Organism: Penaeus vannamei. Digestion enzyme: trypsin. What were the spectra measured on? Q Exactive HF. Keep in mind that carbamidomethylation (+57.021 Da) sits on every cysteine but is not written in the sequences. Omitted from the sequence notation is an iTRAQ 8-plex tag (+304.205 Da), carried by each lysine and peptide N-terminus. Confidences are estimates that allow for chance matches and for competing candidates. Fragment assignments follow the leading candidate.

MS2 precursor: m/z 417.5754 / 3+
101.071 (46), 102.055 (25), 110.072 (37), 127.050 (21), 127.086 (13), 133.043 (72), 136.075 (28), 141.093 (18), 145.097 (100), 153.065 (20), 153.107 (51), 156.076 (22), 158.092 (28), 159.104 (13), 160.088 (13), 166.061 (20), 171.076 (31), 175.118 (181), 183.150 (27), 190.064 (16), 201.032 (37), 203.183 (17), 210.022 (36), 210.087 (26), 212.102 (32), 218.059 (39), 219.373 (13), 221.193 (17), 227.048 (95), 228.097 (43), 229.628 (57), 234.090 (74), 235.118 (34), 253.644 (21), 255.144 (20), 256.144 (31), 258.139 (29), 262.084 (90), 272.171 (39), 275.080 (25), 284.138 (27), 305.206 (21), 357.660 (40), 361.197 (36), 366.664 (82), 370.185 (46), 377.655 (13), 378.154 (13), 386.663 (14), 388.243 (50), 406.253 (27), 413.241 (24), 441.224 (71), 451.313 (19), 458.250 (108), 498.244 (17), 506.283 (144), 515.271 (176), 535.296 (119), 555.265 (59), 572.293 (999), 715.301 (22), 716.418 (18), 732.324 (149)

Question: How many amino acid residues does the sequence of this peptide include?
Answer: 8 amino acid residues.

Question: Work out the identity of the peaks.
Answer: y_1 +R (175.118), y_2 +P (272.171), y_4 +PH (506.283), y_4^2 (253.644), y_6 +PL (716.418), b_2 +TE (535.296), y_1-NH3 (158.092), y_2-NH3 (255.144), immonium E (102.055), immonium H (110.072)

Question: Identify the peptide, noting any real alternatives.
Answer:
1) TEPLPHPR [confident]

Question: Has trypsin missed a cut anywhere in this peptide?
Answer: None present.

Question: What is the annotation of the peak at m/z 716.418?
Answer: That's y_6 at m/z 716.418, in other words the last 6 residues (PLPHPR), charge 1+.

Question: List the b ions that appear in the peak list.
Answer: b2.

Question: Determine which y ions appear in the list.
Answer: y1, y2, y4 and y6.